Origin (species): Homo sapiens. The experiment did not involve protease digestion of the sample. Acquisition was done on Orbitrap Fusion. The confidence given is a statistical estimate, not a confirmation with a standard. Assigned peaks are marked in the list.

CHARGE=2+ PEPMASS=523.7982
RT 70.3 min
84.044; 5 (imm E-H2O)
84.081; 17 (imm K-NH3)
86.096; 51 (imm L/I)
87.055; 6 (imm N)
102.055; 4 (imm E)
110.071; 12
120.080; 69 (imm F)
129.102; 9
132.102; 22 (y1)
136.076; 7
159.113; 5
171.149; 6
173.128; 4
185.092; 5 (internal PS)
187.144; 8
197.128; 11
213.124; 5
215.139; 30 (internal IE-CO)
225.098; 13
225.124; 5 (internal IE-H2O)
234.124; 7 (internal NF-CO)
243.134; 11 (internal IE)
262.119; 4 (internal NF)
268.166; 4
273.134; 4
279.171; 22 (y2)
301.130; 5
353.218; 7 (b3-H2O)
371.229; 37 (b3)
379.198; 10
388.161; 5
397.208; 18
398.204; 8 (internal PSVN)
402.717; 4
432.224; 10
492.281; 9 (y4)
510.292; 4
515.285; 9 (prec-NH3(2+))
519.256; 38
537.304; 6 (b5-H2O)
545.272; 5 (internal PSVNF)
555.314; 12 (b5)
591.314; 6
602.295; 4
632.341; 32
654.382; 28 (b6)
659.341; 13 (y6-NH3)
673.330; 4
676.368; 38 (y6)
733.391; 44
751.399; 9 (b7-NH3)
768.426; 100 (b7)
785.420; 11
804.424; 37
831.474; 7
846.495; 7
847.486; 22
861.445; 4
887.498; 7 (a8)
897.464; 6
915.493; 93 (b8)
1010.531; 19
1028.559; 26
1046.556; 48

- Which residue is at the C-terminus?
  Leucine or isoleucine, L/I.

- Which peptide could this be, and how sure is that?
  1) KIEPSVNFL: 99%

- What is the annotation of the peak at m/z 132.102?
  m/z 132.102 represents y1, namely the last residue (L), charge 1+.

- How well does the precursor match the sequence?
  The calculated m/z comes out at 523.7977, for an error of +1.0 ppm.

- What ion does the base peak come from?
  m/z 768.426 is identified as b7, representing the first 7 residues (KIEPSVN), charge 1+.